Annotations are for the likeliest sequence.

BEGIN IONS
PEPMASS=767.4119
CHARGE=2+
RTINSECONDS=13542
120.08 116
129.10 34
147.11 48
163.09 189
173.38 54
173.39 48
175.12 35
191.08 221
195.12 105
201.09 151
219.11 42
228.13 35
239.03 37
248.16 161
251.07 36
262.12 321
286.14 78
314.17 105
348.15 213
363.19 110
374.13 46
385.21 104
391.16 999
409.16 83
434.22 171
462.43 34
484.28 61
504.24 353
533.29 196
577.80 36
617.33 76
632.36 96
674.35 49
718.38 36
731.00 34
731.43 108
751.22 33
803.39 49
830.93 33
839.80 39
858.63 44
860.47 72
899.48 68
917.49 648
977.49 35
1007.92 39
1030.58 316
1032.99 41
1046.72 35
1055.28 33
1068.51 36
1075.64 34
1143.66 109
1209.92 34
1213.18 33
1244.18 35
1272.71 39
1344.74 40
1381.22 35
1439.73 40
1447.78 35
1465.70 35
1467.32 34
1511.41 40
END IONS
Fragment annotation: 147.11 is y1+; 248.16 is y2+; 363.19 is y3+; 434.22 is y4+; 533.29 is y5+; 632.36 is y6+; 731.43 is y7+; 860.47 is y8+; 917.49 is y9+; 1030.58 is y10+; 1143.66 is y11+; 1272.71 is y12+; 191.08 is b1+; 262.12 is b2+; 391.16 is b3+; 504.24 is b4+; 617.33 is b5+; 674.35 is b6+; 803.39 is b7+; 129.10 is y1-H2O+; 899.48 is y9-H2O+; 163.09 is a1+; 201.09 is internal AE; 286.14 is internal GEV; 314.17 is internal AEL; 385.21 is internal GEVV; 120.08 is imm F
Top hit: [Carbamyl]-FAELLGEVVVADTK [90%]
Molecular formula: C69H112N16O23
Precursor error: +0.4 ppm
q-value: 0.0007
Precursor neutral mass: 1532.809 Da

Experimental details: Experimental condition: organism: human gut microbiota; material: fecal microbes (stool). The proteins had been digested by trypsin. Precursors were fragmented using HCD; instrument: Orbitrap Fusion.